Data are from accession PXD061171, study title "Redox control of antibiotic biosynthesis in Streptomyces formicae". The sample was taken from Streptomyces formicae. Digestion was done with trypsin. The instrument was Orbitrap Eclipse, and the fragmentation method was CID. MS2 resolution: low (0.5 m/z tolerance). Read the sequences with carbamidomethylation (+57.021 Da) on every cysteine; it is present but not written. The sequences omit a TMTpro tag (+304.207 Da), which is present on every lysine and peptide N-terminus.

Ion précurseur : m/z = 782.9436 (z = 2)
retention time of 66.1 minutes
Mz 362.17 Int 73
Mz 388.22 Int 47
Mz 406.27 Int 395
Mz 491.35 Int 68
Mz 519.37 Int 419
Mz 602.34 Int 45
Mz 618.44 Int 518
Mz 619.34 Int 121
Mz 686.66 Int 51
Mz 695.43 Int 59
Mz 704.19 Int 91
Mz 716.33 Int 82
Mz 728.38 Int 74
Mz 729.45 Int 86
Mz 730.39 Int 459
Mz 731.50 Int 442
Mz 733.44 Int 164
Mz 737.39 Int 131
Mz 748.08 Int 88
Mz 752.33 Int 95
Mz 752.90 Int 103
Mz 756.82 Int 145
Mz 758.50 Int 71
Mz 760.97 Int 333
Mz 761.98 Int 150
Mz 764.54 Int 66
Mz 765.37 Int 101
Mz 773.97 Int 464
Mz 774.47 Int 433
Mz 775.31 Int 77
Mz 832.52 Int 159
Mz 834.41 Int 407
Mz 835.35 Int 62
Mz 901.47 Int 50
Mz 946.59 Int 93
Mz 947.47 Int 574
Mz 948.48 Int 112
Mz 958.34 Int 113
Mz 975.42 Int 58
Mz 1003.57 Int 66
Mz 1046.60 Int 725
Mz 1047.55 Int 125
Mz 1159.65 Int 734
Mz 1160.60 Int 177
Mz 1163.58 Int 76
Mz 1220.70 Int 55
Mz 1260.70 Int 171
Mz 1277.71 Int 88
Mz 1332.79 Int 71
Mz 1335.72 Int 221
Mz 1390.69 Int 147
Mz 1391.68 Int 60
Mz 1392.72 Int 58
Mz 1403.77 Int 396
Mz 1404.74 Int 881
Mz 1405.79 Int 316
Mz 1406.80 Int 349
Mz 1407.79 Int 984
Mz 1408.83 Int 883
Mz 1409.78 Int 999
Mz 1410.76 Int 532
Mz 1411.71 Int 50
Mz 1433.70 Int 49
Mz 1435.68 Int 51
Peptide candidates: {"TIVLTNGCGGLR": "99%"}
Chemical formula: C60[13C]7H118N18[15N]2O20S; Calculated mass: 1563.8728 Da; Precursor mass error: -0.1 ppm; Cleavages seen: 11 of 11; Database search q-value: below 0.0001; Protein: Purine nucleoside phosphorylase (KY5_5050c, A0A291QES9); Residues: 120-131; Organism: Streptomyces formicae; Observed mass: 1563.873 Da
Peaks accounted for: y6 619.34, y7 +N 733.44, y8 +T 834.41, y9 +L 947.47, y10 +V 1046.60, y11 +I 1159.65, b1 +T 406.27, b2 +I 519.37, b3 +V 618.44, b5 +LT 832.52, b6 +N 946.59, b7 +G 1003.57, b8 +C 1163.58, b9 +G 1220.70, b10 +G 1277.71, b11 +L 1390.69, y6-NH3 602.34, y7-NH3 716.33, b10-NH3 1260.70, a2 491.35, precursor-H2O(2+) 773.97, y8 isotope 835.35, y9 isotope 948.48, y10 isotope 1047.55, y11 isotope 1160.60, b11 isotope 1391.68